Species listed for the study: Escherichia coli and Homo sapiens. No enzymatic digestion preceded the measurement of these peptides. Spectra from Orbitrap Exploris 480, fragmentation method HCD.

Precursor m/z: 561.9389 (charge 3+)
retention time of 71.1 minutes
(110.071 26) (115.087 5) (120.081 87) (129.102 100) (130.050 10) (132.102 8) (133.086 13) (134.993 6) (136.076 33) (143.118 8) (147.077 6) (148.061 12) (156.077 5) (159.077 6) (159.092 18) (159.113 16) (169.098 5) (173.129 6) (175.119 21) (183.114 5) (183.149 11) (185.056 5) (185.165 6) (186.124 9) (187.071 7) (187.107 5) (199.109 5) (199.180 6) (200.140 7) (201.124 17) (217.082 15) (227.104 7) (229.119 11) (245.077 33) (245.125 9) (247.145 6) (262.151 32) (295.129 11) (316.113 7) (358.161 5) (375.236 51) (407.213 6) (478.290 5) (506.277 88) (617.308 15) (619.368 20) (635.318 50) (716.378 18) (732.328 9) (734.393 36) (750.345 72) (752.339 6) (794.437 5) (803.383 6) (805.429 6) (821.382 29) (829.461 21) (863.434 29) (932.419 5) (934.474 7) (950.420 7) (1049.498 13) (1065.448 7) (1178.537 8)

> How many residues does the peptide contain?
It has 14 residues.

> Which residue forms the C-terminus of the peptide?
R = arginine.

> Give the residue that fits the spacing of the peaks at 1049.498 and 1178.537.
The two peaks differ by 129.039; this matches glutamate (E), residue mass 129.043.

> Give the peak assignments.
175.119 y1 +R, 262.151 y2 +S, 375.236 y3 +L, 635.318 y5 +EM, 750.345 y6 +D, 821.382 y7 +A, 950.420 y8 +E, 1065.448 y9 +D, 407.213 b3 +KMF, 506.277 b4 +V, 619.368 b5 +L, 734.393 b6 +D, 863.434 b7 +E, 934.474 b8 +A, 1049.498 b9 +D, 1178.537 b10 +E, 245.125 y2-NH3, 617.308 y5-H2O, 732.328 y6-H2O, 803.383 y7-H2O, 932.419 y8-H2O, 716.378 b6-H2O, 159.077 AD-CO internal, 173.129 LS-CO internal, 183.114 LS-H2O internal, 187.071 AD internal, 201.124 LS internal, 217.082 DE-CO internal, 229.119 LD internal, 245.077 DE internal, 247.145 FV internal, 316.113 DEA internal, 358.161 LDE internal, 120.081 imm. F

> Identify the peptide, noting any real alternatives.
KMFVLDEADEMLSR
Chance of being right: 0.99

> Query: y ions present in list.
y1, y2, y3, y5, y6, y7, y8 and y9.

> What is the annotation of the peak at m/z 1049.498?
The peak at m/z 1049.498 is assigned to b9, which represents the first 9 residues (KMFVLDEAD), charge 1+.

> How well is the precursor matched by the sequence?
The computed m/z is 561.9409; the error is therefore -3.5 ppm.